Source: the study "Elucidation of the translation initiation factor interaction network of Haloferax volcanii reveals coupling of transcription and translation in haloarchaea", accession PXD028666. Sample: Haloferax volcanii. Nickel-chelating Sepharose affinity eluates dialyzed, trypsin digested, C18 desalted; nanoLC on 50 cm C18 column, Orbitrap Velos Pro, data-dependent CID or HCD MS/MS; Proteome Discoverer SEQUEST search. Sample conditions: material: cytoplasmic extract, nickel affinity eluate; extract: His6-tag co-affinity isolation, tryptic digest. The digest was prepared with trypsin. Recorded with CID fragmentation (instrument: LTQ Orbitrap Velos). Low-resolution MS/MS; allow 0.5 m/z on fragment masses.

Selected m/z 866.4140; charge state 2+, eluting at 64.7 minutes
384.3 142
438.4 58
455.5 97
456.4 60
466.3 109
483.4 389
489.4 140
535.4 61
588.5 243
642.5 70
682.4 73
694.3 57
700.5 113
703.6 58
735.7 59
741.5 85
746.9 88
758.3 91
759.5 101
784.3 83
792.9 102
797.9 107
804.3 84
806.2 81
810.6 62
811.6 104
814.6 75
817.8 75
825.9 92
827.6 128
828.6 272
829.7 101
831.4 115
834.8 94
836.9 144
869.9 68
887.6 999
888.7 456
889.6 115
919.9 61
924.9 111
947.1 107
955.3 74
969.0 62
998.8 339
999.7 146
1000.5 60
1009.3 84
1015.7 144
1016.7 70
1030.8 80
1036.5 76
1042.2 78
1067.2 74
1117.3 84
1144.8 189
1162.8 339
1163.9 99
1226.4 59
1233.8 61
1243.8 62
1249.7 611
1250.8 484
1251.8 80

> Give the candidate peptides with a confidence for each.
* PGDNVSFQPSDVGGEVK [confident]

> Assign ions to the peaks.
y9 = 887.6 | y12 = 1249.7 | y12 iso1 = 1250.8 | y9 iso1 = 888.7 | b5 = 483.4 | y11 = 1162.8 | b8-NH3 = 828.6 | y6 = 588.5 | y10 = 1015.7 | b4 = 384.3 | y5 = 489.4 | b8-H2O = 827.6 | b7-NH3 = 700.5 | b5-NH3 = 466.3 | b8-NH3 iso1 = 829.7 | y11 iso1 = 1163.9 | a5 = 455.5 | y10 iso1 = 1016.7 | b12 = 1243.8 | y7 = 703.6

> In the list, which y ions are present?
y5, y6, y7, y9, y10, y11 and y12.

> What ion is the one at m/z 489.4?
m/z 489.4 is due to y5, that is, the last 5 residues (GGEVK), charge 1+.